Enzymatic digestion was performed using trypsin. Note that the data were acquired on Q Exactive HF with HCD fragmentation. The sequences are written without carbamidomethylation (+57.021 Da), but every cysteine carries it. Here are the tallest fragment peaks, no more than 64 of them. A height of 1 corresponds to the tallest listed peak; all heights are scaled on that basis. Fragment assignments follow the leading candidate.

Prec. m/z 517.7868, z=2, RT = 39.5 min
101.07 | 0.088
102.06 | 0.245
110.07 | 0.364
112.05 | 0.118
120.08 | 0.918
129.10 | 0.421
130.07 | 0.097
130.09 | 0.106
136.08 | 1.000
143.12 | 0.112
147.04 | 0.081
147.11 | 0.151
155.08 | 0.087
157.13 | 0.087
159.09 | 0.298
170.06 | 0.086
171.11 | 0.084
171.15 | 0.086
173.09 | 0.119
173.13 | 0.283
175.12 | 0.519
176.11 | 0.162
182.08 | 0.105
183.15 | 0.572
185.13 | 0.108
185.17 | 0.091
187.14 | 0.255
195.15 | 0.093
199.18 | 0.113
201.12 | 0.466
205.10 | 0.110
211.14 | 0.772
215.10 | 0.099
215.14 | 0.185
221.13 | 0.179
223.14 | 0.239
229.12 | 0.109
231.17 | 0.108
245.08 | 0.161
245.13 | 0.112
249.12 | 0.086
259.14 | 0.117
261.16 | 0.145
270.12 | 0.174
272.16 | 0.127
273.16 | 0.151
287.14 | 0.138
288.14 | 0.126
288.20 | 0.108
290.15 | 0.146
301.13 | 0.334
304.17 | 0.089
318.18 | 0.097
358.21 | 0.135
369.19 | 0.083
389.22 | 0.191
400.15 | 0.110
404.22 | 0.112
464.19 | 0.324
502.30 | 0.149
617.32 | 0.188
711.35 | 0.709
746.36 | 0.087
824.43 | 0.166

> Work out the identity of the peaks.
{"immonium Y": 136.08, "immonium F": 120.08, "b_2": 211.14, "y_5": 711.35, "a_2": 183.15, "y_1": 175.12, "immonium E": 102.06, "y_6": 824.43, "internal IPF": 358.21, "y_2": 304.17}

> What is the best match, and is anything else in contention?
PLIPFYER
Chance of being right: 90%

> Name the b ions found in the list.
b2.

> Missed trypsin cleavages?
No site was missed.

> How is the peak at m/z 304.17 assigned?
Ion: y_2. m/z: 304.17. Corresponds to the last 2 residues (ER), charge 1+.